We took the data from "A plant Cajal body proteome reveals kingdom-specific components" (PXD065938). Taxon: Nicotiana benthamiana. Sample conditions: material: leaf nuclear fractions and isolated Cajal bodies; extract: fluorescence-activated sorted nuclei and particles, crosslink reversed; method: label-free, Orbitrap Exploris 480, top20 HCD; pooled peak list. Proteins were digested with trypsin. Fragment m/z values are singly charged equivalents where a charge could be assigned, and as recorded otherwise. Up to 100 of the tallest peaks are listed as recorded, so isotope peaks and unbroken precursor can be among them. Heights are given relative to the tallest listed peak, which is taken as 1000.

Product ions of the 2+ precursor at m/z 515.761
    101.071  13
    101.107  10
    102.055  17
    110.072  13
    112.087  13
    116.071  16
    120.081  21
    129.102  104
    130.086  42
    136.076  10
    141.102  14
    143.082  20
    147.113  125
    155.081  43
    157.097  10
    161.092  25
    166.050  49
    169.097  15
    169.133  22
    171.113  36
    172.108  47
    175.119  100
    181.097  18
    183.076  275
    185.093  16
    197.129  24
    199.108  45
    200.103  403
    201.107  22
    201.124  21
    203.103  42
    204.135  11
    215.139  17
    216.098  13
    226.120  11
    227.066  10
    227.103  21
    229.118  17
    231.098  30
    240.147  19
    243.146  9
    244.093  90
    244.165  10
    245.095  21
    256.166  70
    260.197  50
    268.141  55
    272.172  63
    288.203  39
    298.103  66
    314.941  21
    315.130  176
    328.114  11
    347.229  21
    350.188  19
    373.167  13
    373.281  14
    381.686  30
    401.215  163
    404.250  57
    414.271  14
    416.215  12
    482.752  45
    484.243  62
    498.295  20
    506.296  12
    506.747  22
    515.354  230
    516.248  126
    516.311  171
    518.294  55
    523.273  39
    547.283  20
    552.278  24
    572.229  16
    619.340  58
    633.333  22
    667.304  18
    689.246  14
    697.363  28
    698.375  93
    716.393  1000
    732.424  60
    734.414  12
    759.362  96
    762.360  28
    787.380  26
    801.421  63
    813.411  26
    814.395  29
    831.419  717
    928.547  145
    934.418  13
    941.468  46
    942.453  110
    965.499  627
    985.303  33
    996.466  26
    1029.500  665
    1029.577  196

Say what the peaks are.
Imm-Q 101.071 | Imm-K 101.107 | y1-18 129.102 | y1-17 130.086 | y1 147.113 | int. PT-28 171.113 | a2 172.108 | int. PT-18 181.097 | b2-17 183.076 | int. PT 199.108 | b2 200.103 | b2 iso1 201.107 | int. SL 201.124 | int. TN 216.098 | int. QD 244.093 | int. QD iso1 245.095 | y2 260.197 | b3-17 298.103 | b3 315.130 | y3 347.229 | y7-17^2 350.188 | y4 404.250 | y8^2 416.215 | y5 518.294 | y6 619.340 | y7 716.393 | y8-18 813.411 | y8-17 814.395 | y8 831.419 | y9-18 941.468 | y9-17 942.453

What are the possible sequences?
#1 AQDPTNGSLK	very high